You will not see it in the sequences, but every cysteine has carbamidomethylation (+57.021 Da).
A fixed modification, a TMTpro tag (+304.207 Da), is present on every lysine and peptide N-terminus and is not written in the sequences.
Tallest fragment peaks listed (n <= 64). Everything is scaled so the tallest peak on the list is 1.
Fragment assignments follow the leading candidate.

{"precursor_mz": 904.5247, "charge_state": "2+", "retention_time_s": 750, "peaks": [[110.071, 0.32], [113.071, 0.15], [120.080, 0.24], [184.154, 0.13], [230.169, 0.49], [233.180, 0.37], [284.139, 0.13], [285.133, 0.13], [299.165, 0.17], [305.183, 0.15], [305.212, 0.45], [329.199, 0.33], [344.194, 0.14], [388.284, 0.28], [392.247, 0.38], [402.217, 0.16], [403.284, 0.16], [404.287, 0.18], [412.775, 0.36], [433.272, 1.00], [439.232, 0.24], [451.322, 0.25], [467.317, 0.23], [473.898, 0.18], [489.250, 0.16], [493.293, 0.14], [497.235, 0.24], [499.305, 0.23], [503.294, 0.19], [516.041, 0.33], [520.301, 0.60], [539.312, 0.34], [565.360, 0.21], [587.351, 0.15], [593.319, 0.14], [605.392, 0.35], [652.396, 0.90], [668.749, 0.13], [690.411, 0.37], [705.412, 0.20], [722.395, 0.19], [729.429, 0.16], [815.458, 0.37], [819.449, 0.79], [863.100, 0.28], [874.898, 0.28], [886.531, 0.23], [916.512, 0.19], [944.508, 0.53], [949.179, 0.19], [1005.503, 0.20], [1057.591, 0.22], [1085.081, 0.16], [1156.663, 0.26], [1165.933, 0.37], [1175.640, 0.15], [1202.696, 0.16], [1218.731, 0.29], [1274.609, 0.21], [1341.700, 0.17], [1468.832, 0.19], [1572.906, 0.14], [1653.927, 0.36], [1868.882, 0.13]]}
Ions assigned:
451.322  y1+
565.360  y2+
392.247  b1+
539.312  b2+
652.396  b3+
815.458  b4+
944.508  b5+
1057.591  b6+
1156.663  b7+
916.512  a5+
120.080  imm F
305.212  cleaved tag
Matches: {"SFLYEIVSNK": "99%"}
Mods: only the fixed ones
Calculated monoisotopic mass: 1807.0377 Da
Mass error: -1.6 ppm
Matched intensity: 25%
Cleavages seen: 9 of 9
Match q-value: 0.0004
Protein match: Deoxynucleoside triphosphate triphosphohydrolase SAMHD1 (SAMHD1, Q9Y3Z3)
Residues: 295-304
Protein's organism: Homo sapiens
Order taken from the database: none

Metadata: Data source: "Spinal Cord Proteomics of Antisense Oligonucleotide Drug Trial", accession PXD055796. The sample originates from Homo sapiens. Sample conditions: run type: fraction series; material: spinal cord tissue; extract: high-pH reversed-phase peptide fraction; fraction: 28. Enzyme: trypsin. Recorded with HCD fragmentation (instrument: Orbitrap Astral).